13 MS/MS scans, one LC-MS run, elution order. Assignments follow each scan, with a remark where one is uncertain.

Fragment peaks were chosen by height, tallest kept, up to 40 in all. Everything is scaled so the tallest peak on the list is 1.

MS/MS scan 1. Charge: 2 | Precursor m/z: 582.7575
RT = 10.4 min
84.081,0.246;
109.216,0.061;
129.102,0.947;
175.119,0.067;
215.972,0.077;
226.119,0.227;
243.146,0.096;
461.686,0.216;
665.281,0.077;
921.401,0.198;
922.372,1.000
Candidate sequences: {"KNPC[Carbamidomethyl]GMC[Carbamidomethyl]AAR": 0.90}
Peak labels: y8 (922.37) | imm. K-NH3 (84.08) | b2-NH3 (226.12) | y8 2+ (461.69) | b2 (243.15) | y6 (665.28) | y1 (175.12)

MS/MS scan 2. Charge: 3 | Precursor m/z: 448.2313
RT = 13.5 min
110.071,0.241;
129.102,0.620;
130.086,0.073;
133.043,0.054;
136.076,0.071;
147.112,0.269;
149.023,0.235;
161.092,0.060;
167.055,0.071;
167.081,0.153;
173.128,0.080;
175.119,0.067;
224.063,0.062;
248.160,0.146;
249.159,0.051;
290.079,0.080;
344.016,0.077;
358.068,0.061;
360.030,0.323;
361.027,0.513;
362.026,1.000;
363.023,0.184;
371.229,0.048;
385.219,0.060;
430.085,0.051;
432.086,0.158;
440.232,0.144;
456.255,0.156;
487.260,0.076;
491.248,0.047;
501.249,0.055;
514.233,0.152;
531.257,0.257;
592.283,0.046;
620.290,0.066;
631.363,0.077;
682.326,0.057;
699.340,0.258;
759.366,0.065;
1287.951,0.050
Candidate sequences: {"KLEC[Carbamidomethyl]IDQAHTK": 0.99}
Peak labels: y1-H2O (129.10) | y1 (147.11) | y6 (699.34) | b4 (531.26) | imm. H (110.07) | y4 (456.26) | b4-NH3 (514.23) | y2 (248.16) | y1-NH3 (130.09) | b6 (759.37) | y3 (385.22) | imm. C(cam) (133.04) | b3 (371.23)

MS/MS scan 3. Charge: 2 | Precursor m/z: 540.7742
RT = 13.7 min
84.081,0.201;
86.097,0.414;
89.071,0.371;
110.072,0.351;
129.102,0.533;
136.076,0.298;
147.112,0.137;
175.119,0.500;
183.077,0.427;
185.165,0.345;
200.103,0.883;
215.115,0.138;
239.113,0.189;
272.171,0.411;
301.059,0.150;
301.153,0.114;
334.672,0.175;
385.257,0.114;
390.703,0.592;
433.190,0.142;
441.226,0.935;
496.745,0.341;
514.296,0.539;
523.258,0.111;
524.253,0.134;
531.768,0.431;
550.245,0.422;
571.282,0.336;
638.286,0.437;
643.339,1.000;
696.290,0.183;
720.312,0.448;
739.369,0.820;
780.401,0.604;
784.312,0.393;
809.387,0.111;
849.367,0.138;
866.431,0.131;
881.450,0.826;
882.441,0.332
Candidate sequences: {"AQTHEEIPR": 0.99}
Peak labels: y5 (643.34) | y7 2+ (441.23) | b2 (200.10) | y7 (881.45) | y6 (780.40) | y6 2+ (390.70) | y4 (514.30) | y1 (175.12) | precursor-H2O 2+ (531.77) | b2-NH3 (183.08) | imm. L/I (86.10) | y2 (272.17) | imm. H (110.07) | y8-NH3 2+ (496.75) | internal TH (239.11) | b6 (696.29) | y3 (385.26) | b3 (301.15) | b7 (809.39)
Probably co-isolated: VGREEPAVSM[Oxidation]DSSGGK [z=3] - y1 (147.11) | y6 (550.25) | b5 (571.28) | b7 (739.37) | y8 (784.31)

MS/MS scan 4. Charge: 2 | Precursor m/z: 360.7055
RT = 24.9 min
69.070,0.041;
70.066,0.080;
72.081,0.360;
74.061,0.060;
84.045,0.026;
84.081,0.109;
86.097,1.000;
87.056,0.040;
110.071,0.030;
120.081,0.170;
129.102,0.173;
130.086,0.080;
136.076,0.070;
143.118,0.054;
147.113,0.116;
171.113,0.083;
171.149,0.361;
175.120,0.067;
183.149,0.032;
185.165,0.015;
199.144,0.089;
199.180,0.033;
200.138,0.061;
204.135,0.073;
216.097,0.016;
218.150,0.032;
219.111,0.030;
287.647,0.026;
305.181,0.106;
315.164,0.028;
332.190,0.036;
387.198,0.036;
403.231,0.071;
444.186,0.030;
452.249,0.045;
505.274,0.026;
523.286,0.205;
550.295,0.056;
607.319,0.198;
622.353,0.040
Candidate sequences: {"IGFANAK": 0.99}
Peak labels: imm. L/I (86.10) | y6 (607.32) | y1-H2O (129.10) | imm. F (120.08) | y1 (147.11) | imm. K-NH3 (84.08) | b2 (171.11) | y1-NH3 (130.09) | y4 (403.23) | y2-H2O (200.14) | y5 (550.30) | a2 (143.12) | imm. N (87.06) | y3 (332.19) | y2 (218.15) | internal FA (219.11) | y3-NH3 (315.16)

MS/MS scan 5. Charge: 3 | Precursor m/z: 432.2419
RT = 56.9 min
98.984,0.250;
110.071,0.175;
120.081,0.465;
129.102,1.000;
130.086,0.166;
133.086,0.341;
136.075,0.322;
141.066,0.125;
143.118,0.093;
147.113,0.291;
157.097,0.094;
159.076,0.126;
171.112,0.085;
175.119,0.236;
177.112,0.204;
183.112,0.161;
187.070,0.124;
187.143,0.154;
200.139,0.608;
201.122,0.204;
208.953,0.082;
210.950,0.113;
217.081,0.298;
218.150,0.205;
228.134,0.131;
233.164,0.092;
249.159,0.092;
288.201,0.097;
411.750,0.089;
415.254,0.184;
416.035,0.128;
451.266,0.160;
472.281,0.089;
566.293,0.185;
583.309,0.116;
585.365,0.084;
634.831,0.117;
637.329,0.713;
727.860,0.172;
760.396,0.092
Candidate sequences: {"KKSPMSPNHIR": 0.90}
Peak labels: b2 2+ (129.10) | y1 (175.12) | imm. H (110.07) | y2 (288.20)

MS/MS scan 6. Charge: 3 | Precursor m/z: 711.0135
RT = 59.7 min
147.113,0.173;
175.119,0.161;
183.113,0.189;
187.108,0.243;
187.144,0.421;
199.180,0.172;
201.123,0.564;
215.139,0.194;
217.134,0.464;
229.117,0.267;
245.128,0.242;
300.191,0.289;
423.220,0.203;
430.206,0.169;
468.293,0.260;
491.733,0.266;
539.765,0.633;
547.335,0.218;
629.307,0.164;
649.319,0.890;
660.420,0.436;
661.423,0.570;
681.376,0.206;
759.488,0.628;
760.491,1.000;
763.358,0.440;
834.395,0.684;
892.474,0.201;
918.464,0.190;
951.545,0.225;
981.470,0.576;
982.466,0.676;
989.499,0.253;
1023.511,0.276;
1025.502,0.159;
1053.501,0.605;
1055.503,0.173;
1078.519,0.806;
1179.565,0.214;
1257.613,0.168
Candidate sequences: {"LIHM[Oxidation]GLEGDAPFANPEFEK": 0.99}
Peak labels: y5 (649.32) | y9 (1078.52) | y7 (834.40) | b9 (982.47) | y9 2+ (539.77) | b10 (1053.50) | y8 (981.47) | internal PF-CO (217.13) | y6 (763.36) | b9 2+ (491.73) | b10-CH4SO (989.50) | internal PF (245.13) | b6 (681.38) | y3 (423.22) | b9-CH4SO (918.46) | y1 (147.11) | a2 (199.18) | internal PFAN (430.21) | a10 (1025.50)

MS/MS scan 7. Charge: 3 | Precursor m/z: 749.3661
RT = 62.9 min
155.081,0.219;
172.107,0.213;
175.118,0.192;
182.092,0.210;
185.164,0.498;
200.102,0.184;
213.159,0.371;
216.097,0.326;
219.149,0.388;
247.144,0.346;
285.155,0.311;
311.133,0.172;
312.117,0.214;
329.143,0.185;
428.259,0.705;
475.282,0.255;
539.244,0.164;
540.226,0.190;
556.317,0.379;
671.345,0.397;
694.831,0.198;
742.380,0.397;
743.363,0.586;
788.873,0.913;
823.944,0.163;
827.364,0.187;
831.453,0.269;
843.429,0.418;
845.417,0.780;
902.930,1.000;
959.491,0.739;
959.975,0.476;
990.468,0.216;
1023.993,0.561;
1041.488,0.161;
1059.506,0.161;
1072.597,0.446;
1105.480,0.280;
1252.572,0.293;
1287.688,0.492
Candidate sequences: {"QAEIDISTWQRPNC[Carbamidomethyl]IC[Carbamidomethyl]VR": 0.90}
Peak labels: y14 2+ (902.93) | y12 2+ (788.87) | y13 2+ (845.42) | precursor-H2O 3+ (743.36) | y16 2+ (1023.99) | b3-NH3 (312.12) | a2 (172.11) | b2-H2O (182.09) | y10 2+ (694.83) | y1 (175.12) | b5-NH3 (540.23) | b3 (329.14) | b2 (200.10) | b3-H2O (311.13) | b5-H2O (539.24) | y17 2+ (1059.51)
Probably co-isolated: VFFDM[Oxidation]TADGAPVGR [z=2] - b2 (247.14) | y4 (428.26) | y6 (556.32) | y7 (671.35) | y8 (742.38) | y9 (843.43) | y10 (990.47)

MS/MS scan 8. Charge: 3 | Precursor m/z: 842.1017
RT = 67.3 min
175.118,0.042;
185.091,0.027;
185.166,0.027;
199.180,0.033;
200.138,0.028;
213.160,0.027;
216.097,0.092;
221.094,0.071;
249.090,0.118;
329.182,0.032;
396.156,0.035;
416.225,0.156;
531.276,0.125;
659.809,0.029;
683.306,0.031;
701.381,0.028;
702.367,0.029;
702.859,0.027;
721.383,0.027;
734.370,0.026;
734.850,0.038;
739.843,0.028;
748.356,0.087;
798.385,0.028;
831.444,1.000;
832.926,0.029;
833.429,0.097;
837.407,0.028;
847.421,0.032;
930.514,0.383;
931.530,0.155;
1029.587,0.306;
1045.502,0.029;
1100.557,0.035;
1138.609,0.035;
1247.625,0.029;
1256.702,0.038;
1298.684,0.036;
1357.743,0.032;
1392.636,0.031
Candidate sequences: {"M[Oxidation]TFGEDKDKVTNIVVPQLNGFR": 0.90}
Peak labels: y7 (831.44) | y8 (930.51) | y9 (1029.59) | y7 2+ (416.23) | b2 (249.09) | internal TN (216.10) | b13 2+ (748.36) | a2 (221.09) | y1 (175.12) | y11 (1256.70) | y20 2+ (1138.61) | b3 (396.16) | b15 2+ (847.42) | internal TNI (329.18) | y12 (1357.74) | b12-NH3 2+ (683.31) | b13-NH3 2+ (739.84) | internal IV (213.16) | internal IV-CO (185.17) | b2-CH4SO (185.09)

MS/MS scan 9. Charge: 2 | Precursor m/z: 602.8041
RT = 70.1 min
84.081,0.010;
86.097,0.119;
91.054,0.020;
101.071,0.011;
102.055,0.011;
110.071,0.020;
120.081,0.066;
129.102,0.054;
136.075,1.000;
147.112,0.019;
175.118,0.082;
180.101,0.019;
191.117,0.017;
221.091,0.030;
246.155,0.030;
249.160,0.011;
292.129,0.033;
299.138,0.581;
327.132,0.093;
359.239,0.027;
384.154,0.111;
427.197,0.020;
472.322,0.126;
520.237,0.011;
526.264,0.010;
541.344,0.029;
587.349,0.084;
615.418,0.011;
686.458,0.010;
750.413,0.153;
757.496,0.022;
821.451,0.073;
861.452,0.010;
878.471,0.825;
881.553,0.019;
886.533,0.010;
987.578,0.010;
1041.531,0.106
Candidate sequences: {"YYGAYDLLAR": 0.99}
Peak labels: imm. Y (136.08) | y8 (878.47) | a2 (299.14) | y6 (750.41) | y4 (472.32) | imm. L/I (86.10) | b3 (384.15) | y9 (1041.53) | b2 (327.13) | y5 (587.35) | y1 (175.12) | y7 (821.45) | internal YGA (292.13) | y2 (246.16) | internal YG (221.09) | y3 (359.24) | y8-NH3 (861.45)

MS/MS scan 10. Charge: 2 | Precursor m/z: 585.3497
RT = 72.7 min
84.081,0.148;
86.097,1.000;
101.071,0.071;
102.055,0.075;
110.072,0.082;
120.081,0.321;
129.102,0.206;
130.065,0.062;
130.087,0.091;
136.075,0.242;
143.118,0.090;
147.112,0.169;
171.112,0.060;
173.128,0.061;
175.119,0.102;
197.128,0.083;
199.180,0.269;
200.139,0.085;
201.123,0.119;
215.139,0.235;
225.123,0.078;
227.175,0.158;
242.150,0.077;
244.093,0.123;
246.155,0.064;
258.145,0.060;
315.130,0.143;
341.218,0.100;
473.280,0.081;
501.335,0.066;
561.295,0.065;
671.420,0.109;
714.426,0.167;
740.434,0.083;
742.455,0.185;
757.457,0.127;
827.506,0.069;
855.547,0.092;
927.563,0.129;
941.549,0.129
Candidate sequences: {"ELGLQQLLQK": 0.90}
Peak labels: imm. L/I (86.10) | a2 (215.14) | y1-H2O (129.10) | y1 (147.11) | imm. K-NH3 (84.08) | y8 (927.56) | y6 (757.46) | y1-NH3 (130.09) | y6-NH3 (740.43) | b2-H2O (225.12) | a1 (102.06) | imm. Q (101.07) | y4 (501.34) | y2-NH3 (258.15)

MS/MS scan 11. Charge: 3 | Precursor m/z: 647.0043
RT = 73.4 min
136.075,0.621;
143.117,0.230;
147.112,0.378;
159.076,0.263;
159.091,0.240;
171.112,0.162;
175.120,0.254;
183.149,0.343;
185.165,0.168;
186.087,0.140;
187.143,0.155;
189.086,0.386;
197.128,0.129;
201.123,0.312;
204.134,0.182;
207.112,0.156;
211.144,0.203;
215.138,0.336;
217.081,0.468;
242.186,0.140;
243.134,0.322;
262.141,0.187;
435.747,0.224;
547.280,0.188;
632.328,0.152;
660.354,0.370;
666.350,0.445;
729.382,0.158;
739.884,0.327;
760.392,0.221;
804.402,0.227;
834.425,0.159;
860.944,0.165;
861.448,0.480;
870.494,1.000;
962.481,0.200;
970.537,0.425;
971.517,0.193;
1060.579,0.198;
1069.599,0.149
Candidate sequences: {"TGLTGTNVM[Oxidation]DLHFIYIK": 0.60, "another sequence or form": 0.40}
Peak labels: imm. Y (136.08) | y1 (147.11) | b2 (159.08) | y14 2+ (834.43)
Probably co-isolated: IKPTTPFGQVPILEVDGK [z=3] - y2 (204.13) | b2 (242.19) | y6 (660.35) | y8 (870.49) | b9 (970.54) | b10 (1069.60)

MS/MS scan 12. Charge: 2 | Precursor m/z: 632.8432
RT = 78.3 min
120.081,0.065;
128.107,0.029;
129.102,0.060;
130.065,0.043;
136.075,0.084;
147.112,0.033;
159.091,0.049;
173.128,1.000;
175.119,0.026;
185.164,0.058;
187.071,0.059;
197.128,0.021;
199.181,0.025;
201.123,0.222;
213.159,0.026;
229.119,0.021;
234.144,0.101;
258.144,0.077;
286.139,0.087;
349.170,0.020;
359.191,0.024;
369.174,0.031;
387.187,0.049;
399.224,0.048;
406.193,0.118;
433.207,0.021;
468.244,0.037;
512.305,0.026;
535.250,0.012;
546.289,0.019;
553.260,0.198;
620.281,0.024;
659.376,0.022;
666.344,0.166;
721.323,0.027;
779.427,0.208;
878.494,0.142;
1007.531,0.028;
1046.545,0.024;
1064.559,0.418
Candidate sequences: {"SIGEVLLFGDSK": 0.99}
Peak labels: a2 (173.13) | y10 (1064.56) | b2 (201.12) | y7 (779.43) | y5 (553.26) | y6 (666.34) | y8 (878.49) | y4 (406.19) | y2 (234.14) | internal GEV (286.14) | b3 (258.14) | imm. F (120.08) | y1-H2O (129.10) | internal GE (187.07) | internal VL-CO (185.16) | b4 (387.19) | internal IGEV (399.22) | b5-H2O (468.24) | y1 (147.11) | b4-H2O (369.17) | y9 (1007.53) | internal VL (213.16) | a4 (359.19) | y10-H2O (1046.55) | internal EV (229.12) | internal LFGD (433.21) | y3 (349.17) | y5-H2O (535.25)

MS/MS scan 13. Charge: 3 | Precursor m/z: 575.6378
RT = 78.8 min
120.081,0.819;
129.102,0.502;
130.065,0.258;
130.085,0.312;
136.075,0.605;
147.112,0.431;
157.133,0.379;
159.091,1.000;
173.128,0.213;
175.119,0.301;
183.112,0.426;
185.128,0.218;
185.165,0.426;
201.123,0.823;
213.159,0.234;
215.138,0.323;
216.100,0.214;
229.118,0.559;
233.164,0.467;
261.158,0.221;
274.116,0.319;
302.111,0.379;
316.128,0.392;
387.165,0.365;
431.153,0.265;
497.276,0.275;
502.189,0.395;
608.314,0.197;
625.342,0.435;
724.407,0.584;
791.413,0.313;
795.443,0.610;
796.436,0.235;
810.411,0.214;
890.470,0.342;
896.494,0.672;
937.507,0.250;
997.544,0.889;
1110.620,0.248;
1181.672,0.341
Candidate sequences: {"IDWEALTTAVQNHVK": 0.99}
Peak labels: imm. W (159.09) | y9 (997.54) | a2 (201.12) | y8 (896.49) | y7 (795.44) | y6 (724.41) | b2 (229.12) | y1-H2O (129.10) | y5 (625.34) | y1 (147.11) | internal DWEA (502.19) | internal WE (316.13) | internal AL-CO (157.13) | internal DW (302.11) | internal WEA (387.17) | y11 (1181.67) | internal LT (215.14) | internal DW-CO (274.12) | y1-NH3 (130.09) | y4 (497.28) | internal DWE (431.15) | y10 (1110.62) | internal AL (185.13) | y5-NH3 (608.31)

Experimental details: Material from Nasonia vitripennis was analysed. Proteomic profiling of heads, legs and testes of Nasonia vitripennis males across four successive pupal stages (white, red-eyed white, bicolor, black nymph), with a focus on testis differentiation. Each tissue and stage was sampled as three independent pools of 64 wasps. The proteins had been digested by trypsin. Instrument for these spectra: Q Exactive HF.